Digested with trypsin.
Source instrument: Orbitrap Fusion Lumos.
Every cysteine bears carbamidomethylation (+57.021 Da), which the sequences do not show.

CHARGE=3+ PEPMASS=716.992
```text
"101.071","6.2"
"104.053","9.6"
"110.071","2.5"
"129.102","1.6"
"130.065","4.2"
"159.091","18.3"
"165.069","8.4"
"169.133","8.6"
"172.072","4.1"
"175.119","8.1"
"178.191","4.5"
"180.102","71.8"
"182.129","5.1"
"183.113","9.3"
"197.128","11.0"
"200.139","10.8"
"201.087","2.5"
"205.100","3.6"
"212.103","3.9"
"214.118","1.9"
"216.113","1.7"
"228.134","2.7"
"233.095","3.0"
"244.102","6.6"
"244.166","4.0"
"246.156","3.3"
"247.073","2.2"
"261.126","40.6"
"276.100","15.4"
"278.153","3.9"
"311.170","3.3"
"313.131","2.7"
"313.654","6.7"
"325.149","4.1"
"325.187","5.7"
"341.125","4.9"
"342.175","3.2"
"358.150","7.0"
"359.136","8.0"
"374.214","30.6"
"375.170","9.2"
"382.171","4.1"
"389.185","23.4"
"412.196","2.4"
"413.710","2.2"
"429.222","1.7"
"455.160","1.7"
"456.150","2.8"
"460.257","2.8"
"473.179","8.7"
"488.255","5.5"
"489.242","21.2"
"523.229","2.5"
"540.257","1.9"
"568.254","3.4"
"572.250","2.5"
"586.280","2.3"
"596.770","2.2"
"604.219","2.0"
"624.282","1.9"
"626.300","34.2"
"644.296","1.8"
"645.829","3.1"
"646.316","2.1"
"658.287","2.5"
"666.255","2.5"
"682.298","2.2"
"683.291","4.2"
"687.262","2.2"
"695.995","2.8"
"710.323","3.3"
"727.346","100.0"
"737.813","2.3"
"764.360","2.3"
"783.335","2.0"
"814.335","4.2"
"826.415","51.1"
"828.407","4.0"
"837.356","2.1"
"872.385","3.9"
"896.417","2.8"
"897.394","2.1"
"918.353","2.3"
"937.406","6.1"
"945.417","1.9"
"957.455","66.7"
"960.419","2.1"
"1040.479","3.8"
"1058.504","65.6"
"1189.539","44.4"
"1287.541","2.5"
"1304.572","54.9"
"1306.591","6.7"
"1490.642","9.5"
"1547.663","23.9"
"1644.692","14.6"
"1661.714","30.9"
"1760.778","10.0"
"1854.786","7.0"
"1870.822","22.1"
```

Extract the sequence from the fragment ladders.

Precursor at m/z 716.992 and 3+, hence neutral mass 2147.954 Da.

y ions read from the C-terminal end; the starting point is water plus a proton (19.018):
y1 175.119: +156.101 = R
y2 246.156: +71.037 = A
y3 374.214: +128.058 = Q
y4 489.242: +115.028 = D
y5 626.300: +137.058 = H
y6 727.346: +101.046 = T
y7 826.415: +99.069 = V
y8 957.455: +131.040 = M
y9 1058.504: +101.049 = T
y10 1189.539: +131.035 = M
y11 1304.572: +115.033 = D
y12 1490.642: +186.070 = W
y13 1547.663: +57.021 = G
y14 1661.714: +114.051 = N
y15 1760.778: +99.064 = V
Final y -> MH+: 388.18 = a gap that this step does not resolve

b series, N-terminal end first, starting from the mass of a proton (1.007):
b2 261.126: +260.119 = possibly L/I + M(+15.99), or P + Y (order not shown)
b3 389.185: +128.059 = Q
b4 488.255: +99.070 = V
b ion 960.419: +472.164 = a gap that this step does not resolve

That gives (260.119 Da)QVNGWDMTMVTHDQAR; these steps do not settle the rest.

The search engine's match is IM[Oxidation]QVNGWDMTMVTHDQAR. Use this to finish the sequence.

Gap 260.119 -> IM[Oxidation] (260.119)
Total: 2147.955 Da calculated, 2147.954 Da from the precursor.

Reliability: 0.99
Peak labels: immonium Q at 101.071; immonium M at 104.053; immonium H at 110.071; immonium W at 159.091; int(NG) at 172.072; y1 at 175.119; b2-CH4SO at 197.128; int(QV-CO) at 200.139; int(MT-CO) at 205.100; int(VN) at 214.118; int(QV) at 228.134; int(MT) at 233.095; y2 at 246.156; int(DM) at 247.073; b2 at 261.126; int(M[Oxidation]Q) at 276.100; y5++ at 313.654; b3-CH4SO at 325.187; int(QVN) at 342.175; int(NGW) at 358.150; int(GWD) at 359.136; y3 at 374.214; int(M[Oxidation]QV) at 375.170; b3 at 389.185; y7++ at 413.710; a4 at 460.257; int(NGWD) at 473.179; b4 at 488.255; y4 at 489.242; y5 at 626.300; y6-NH3 at 710.323; y6 at 727.346; y7 at 826.415; y15-NH3++ at 872.385; y8 at 957.455; b8 at 960.419; y9 at 1058.504; y10 at 1189.539; y11-NH3 at 1287.541; y11 at 1304.572; y12 at 1490.642; y13 at 1547.663; y14-NH3 at 1644.692; y14 at 1661.714; y15 at 1760.778; y16-H2O at 1870.822